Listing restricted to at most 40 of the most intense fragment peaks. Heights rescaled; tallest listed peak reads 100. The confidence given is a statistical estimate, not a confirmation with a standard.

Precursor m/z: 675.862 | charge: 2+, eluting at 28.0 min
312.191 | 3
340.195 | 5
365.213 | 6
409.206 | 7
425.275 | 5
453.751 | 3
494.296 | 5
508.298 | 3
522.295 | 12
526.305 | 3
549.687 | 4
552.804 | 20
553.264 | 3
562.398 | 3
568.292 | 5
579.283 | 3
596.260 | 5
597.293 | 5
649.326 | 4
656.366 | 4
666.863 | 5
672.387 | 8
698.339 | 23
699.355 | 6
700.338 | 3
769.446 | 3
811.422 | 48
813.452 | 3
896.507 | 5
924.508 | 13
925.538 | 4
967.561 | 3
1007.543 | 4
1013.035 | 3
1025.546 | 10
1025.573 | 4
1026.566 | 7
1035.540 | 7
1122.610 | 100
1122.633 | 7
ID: DLPTILTEQIAH
ID confidence: 99%
Competing matches: none in contention
Modified residues: none; Calculated monoisotopic mass: 1349.7191 Da; Matched intensity: 66%; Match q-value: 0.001; Source protein: Inorganic pyrophosphatase (ppa, Q9AC20); Protein positions: 126-137; Observed mass: 1349.709 Da; Cleavage: one end was not made by the enzyme
Ions assigned: internal LPT (312.191), y3 (340.195), b4-H2O (409.206), internal LPTI (425.275), y8-H2O^2+ (453.751), y10-H2O^2+ (552.804), y5-H2O (579.283), y5 (597.293), y6 (698.339), y7 (811.422), y8 (924.508), y9-H2O (1007.543), y9 (1025.546), y10 (1122.610)

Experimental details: Sample: Caulobacter vibrioides. Recorded for this sample: material: whole cells (total protein fraction). Proteins were digested with trypsin. Acquired on timsTOF Pro.